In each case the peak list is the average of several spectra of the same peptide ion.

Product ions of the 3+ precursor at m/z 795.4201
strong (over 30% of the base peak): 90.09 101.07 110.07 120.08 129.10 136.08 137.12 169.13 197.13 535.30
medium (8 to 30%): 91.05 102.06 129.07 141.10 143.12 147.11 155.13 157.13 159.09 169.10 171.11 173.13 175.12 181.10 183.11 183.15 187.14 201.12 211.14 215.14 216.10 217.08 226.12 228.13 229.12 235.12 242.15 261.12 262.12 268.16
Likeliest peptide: EPTDSPVIAQALAGEEIKPGPHK (tentative, 60%)
Peak identities: {"imm Q": 101.07, "a1": 102.06, "imm H": 110.07, "y1-H2O": 129.10, "y1": 147.11, "y5": 535.30}

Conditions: Sample organism: Escherichia coli. Frag. method: HCD.